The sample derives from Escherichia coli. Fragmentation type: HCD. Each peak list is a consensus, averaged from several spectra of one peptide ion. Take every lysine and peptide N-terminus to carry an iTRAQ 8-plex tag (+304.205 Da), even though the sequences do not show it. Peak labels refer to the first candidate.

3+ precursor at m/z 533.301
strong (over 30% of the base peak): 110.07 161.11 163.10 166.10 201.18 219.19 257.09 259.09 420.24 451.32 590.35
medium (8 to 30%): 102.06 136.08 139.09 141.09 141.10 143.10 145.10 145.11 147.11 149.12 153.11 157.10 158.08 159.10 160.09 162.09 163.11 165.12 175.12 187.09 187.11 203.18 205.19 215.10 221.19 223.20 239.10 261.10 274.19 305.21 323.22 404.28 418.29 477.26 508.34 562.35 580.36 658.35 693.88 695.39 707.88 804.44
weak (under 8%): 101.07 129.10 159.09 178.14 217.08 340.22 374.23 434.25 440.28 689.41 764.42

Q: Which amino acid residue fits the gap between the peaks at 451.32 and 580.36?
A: The residue matching the gap of 129.04 is glutamate (E), residue mass 129.04.

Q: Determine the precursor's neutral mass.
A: The value is 1596.881 Da, the product of (m/z − 1.00728) and 3.

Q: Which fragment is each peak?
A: y(1) +K at 451.32; y(2) +E at 580.36; y(3) +D at 695.39; b(1) +D at 420.24; b(2) +G at 477.26; b(3) +L at 590.35; b(4) +V at 689.41; b(5) +D at 804.44; a(3) at 562.35; immonium E at 102.06; tag ion at 305.21

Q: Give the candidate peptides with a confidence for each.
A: DGLVDVDEK
Probability correct: 99%
Could also be: -

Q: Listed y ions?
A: y1, y2 and y3.

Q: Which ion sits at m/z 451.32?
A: The peak at m/z 451.32 comes from y(1), that is, the last residue (K), charge 1+.